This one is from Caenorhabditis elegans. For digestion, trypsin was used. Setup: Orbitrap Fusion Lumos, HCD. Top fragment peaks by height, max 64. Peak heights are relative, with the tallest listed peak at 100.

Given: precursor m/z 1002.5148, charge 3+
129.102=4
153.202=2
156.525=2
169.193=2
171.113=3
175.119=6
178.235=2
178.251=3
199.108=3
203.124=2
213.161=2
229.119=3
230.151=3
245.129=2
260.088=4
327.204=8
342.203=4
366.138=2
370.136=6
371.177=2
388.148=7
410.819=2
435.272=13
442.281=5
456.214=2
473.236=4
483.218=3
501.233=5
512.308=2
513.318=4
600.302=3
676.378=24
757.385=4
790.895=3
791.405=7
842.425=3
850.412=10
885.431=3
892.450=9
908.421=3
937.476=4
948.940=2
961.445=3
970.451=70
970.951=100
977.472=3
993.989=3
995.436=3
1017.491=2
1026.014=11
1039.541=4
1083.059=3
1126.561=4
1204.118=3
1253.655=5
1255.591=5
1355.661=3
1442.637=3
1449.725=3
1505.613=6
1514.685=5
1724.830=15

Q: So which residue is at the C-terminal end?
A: Arginine, i.e. R.

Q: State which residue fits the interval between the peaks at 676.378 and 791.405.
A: The distance between the peaks is 115.027, which fits the residue mass of aspartate (D), 115.027.

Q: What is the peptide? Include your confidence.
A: SGDAGIVELIPTKPLC[+57.0215]VESFTDYAPLGR
Assignment confidence: 99%

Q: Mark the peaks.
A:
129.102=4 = unknown
153.202=2 = unknown
156.525=2 = unknown
169.193=2 = unknown
171.113=3 = unknown
175.119=6 = y1
178.235=2 = unknown
178.251=3 = unknown
199.108=3 = unknown
203.124=2 = unknown
213.161=2 = unknown
229.119=3 = unknown
230.151=3 = unknown
245.129=2 = unknown
260.088=4 = b3
327.204=8 = int PTK
342.203=4 = int IVE
366.138=2 = unknown
370.136=6 = b5-H2O
371.177=2 = int PLC[+57.0215]
388.148=7 = b5
410.819=2 = unknown
435.272=13 = unknown
442.281=5 = y4
456.214=2 = unknown
473.236=4 = a6
483.218=3 = b6-H2O
501.233=5 = b6
512.308=2 = unknown
513.318=4 = y5
600.302=3 = b7
676.378=24 = y6
757.385=4 = unknown
790.895=3 = unknown
791.405=7 = y7
842.425=3 = b9
850.412=10 = unknown
885.431=3 = unknown
892.450=9 = y8
908.421=3 = unknown
937.476=4 = unknown
948.940=2 = unknown
961.445=3 = unknown
970.451=70 = unknown
970.951=100 = unknown
977.472=3 = y17(2+)
993.989=3 = unknown
995.436=3 = unknown
1017.491=2 = y18-NH3(2+)
1026.014=11 = y18(2+)
1039.541=4 = y9
1083.059=3 = unknown
1126.561=4 = y10
1204.118=3 = unknown
1253.655=5 = unknown
1255.591=5 = y11
1355.661=3 = unknown
1442.637=3 = unknown
1449.725=3 = unknown
1505.613=6 = unknown
1514.685=5 = y13
1724.830=15 = y15

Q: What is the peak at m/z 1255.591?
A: Ion y11 is the peak at m/z 1255.591: the last 11 residues (ESFTDYAPLGR), charge 1+.

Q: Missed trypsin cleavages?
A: No missed sites.

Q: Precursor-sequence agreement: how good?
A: Calculated m/z 1002.5145 implies an error of +0.3 ppm.

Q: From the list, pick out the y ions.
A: y1, y4, y5, y6, y7, y8, y9, y10, y11, y13, y15, y17 and y18.